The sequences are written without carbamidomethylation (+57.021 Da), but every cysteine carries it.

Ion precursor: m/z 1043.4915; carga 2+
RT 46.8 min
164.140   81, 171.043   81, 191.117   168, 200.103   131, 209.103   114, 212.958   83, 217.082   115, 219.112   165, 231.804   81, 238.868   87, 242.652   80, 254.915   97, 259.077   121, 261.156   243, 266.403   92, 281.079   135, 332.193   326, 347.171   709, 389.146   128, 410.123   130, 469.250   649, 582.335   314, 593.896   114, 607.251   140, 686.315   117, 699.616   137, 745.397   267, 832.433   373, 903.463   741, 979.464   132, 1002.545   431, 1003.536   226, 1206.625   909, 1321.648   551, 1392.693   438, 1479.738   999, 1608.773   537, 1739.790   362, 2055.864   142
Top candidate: FAQMESADGFVASYIHAGGK
Confidence: 99%
Alternative assignments: none
Formula: C93H136N24O29S
Calculated mass: 2084.9626 Da
Precursor error: +2.8 ppm
Bonds covered: 15 of 19
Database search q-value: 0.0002
From protein: Elongation factor Ts (tsf, B0MDL8)
Residues whose order the peaks leave open: F1-A2, G9-F10, G18-K20
Fragment matches: 191.117 (a2) | 200.103 (int(AQ)) | 209.103 (int(HA)) | 217.082 (int(ES)) | 219.112 (b2) | 261.156 (y3) | 332.193 (y4) | 347.171 (b3) | 389.146 (int(QME)) | 469.250 (y5) | 582.335 (y6) | 607.251 (b5) | 745.397 (y7) | 832.433 (y8) | 903.463 (y9) | 1002.545 (y10) | 1206.625 (y12) | 1321.648 (y13) | 1392.693 (y14) | 1479.738 (y15) | 1608.773 (y16) | 1739.790 (y17)

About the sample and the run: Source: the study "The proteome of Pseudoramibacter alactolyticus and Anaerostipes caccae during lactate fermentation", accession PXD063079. The study covers Anaerostipes caccae and Pseudoramibacter alactolyticus. Proteins were subjected to digestion with trypsin. Instrument = Q Exactive; fragmentation = HCD.